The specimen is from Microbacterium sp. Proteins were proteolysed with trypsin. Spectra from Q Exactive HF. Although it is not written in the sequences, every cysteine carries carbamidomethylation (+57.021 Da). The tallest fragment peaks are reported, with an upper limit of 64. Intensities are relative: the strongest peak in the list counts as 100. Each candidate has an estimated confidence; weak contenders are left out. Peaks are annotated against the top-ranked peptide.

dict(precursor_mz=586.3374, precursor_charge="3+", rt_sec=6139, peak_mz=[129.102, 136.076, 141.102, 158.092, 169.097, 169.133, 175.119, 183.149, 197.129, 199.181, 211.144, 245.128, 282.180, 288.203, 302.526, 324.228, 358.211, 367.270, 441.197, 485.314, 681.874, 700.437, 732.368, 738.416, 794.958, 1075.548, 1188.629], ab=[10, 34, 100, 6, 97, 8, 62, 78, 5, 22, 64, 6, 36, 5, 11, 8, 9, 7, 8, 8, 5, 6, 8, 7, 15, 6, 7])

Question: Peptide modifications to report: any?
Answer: No, nothing to report.

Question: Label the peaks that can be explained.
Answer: Imm-Y at 136.076, a2 at 141.102, y1-NH3 at 158.092, b2 at 169.097, y1 at 175.119, int. PL-CO at 183.149, int. PL at 211.144, b3 at 282.180, y2 at 288.203, int. PLI at 324.228, y8²⁺ at 485.314, y11²⁺ at 681.874, y6 at 700.437, y12²⁺ at 738.416, y13²⁺ at 794.958

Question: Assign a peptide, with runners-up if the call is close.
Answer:
#1 APLIYDDLRDLALLR	secure, 99%

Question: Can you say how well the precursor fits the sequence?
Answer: Error in ppm: +1.2 (calculated m/z 586.3367).